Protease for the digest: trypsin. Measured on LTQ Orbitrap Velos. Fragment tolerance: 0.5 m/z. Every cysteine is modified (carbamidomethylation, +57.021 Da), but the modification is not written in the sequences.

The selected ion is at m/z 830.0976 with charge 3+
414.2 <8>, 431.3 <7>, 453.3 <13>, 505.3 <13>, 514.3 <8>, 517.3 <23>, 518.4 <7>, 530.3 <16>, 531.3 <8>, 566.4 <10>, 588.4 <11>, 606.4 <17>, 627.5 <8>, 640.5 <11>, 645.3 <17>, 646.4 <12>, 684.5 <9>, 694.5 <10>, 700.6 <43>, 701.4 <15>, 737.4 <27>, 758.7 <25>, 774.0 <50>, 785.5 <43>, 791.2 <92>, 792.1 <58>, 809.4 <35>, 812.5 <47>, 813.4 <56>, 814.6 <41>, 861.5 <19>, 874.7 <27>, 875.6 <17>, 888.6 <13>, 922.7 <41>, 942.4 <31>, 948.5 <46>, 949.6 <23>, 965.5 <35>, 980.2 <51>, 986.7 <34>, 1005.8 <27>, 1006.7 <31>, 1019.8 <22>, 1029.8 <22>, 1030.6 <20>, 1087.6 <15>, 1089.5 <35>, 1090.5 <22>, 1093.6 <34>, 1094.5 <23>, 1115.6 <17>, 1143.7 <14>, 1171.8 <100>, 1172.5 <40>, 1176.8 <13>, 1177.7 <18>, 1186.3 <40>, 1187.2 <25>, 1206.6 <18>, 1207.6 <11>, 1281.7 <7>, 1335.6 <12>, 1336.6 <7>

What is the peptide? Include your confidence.
#1 SSQGAVDPSLFPSQILCLAEQIK | 99%

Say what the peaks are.
b5-NH3 at 414.2 | b5 at 431.3 | y4 at 517.3 | y4 isotope at 518.4 | b6 at 530.3 | y5 at 588.4 | b7 at 645.3 | y6-NH3 at 684.5 | y12 2+ at 700.6 | y13 2+ at 774.0 | y7 at 861.5 | y16 2+ at 922.7 | b10 at 942.4 | y17 2+ at 980.2 | b19 2+ at 986.7 | y18 2+ at 1029.8 | y9 at 1087.6 | b11 at 1089.5 | b11 isotope at 1090.5 | y20 2+ at 1093.6 | b22 2+ at 1171.8

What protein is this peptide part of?
Cytoplasmic dynein 2 heavy chain 1 (DYNC2H1, Q8NCM8), residues 1524 to 1546.